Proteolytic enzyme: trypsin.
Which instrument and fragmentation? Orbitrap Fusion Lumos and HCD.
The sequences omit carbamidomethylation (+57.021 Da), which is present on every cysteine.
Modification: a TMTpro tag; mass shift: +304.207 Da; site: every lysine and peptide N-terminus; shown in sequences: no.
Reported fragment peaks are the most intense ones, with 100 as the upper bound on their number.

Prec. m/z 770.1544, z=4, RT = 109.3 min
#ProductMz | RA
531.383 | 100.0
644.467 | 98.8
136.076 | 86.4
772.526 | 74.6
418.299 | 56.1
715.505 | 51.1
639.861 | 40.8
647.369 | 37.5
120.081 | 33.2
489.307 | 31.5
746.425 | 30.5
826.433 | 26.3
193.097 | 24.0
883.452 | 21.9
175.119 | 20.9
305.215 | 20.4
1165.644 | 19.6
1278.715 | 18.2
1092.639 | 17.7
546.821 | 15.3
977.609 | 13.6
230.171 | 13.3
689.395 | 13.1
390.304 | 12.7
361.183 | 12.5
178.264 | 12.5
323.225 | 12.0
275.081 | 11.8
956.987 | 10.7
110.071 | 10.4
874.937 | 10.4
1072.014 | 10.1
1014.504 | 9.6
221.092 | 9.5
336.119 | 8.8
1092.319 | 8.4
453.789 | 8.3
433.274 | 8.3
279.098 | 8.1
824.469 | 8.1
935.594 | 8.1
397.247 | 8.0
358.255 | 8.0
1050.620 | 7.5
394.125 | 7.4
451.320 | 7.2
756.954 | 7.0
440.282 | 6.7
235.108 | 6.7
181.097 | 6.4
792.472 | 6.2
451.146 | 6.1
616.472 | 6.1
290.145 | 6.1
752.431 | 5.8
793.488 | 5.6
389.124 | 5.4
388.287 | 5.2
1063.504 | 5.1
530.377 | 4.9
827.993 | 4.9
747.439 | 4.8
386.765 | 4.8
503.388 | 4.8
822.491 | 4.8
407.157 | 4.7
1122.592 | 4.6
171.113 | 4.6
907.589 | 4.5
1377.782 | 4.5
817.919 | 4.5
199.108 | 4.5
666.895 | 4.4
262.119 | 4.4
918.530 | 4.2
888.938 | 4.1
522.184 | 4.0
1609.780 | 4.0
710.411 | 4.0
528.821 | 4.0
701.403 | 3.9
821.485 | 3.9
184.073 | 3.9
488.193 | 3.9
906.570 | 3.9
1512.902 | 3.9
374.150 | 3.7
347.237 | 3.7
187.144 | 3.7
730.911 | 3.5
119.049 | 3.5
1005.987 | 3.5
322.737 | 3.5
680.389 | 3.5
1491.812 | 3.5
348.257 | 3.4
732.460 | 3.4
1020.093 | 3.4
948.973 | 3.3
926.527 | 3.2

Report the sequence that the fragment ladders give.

Precursor m/z 770.1544 at 4+ works out to 3076.588 Da neutral mass.

y ladder, starting at 19.018 for water plus a proton, read from the C-terminus:
y1 175.119: +156.101 = R
y2 290.145: +115.026 = D
y3 361.183: +71.038 = A
y4 793.488: +432.305 = K(+304.21)
y5 906.570: +113.082 = L/I
y6 977.609: +71.039 = A
y7 1092.639: +115.030 = D
y8 1278.715: +186.076 = W
y9 1377.782: +99.067 = V
From the last y ion to the intact peptide (MH+): 1699.81 = a stretch that the mass alone does not identify

With a proton (1.007) as the starting point, the b ladder from the N-terminus reads:
b1 418.299: +417.292 = L/I with the terminal +304.21
b2 531.383: +113.084 = L/I
b3 644.467: +113.084 = L/I
b4 715.505: +71.038 = A
b5 772.526: +57.021 = G
b6 935.594: +163.068 = Y
b7 1050.620: +115.026 = D
b8 1165.644: +115.024 = D

b 1165.644 plus y 1377.782 differs from the neutral mass plus two protons by 535.18 = a stretch that the mass alone does not identify

Combined: LLLAGYDD[535.18 Da]VWDALKADR. These steps give only the mass of each gap. I and L are not distinguished.

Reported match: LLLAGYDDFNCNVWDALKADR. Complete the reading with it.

535.18 Da is FNC(cam)N, whose residues add up to 535.185.
The peptide's calculated mass is 3076.594 Da.

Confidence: 0.99
Matched peaks: 120.081 [imm. F] | 136.076 [imm. Y] | 175.119 [y1] | 181.097 [y3++] | 193.097 [internal GY-CO] | 221.092 [internal GY] | 262.119 [internal FN] | 275.081 [internal NC] | 279.098 [internal YD] | 290.145 [y2] | 305.215 [tag ion] | 336.119 [internal GYD] | 361.183 [y3] | 374.150 [internal CNV] | 389.124 [internal NCN] | 390.304 [a1] | 394.125 [internal YDD] | 397.247 [y4++] | 407.157 [internal AGYD] | 418.299 [b1] | 451.146 [internal GYDD] | 453.789 [y5++] | 488.193 [internal NCNV] | 489.307 [y6++] | 503.388 [a2] | 531.383 [b2] | 546.821 [y7++] | 616.472 [a3] | 639.861 [y8++] | 644.467 [b3] | 680.389 [y9-H2O++] | 689.395 [y9++] | 715.505 [b4] | 732.460 [internal DALK] | 772.526 [b5] | 793.488 [y4] | 817.919 [y11-NH3++] | 826.433 [y11++] | 874.937 [y12-NH3++] | 883.452 [y12++] | 906.570 [y5] | 907.589 [a6] | 935.594 [b6] | 956.987 [y13++] | 977.609 [y6] | 1005.987 [y14-NH3++] | 1014.504 [y14++] | 1050.620 [b7] | 1063.504 [y15-NH3++] | 1072.014 [y15++] | 1092.639 [y7] | 1165.644 [b8] | 1278.715 [y8] | 1377.782 [y9]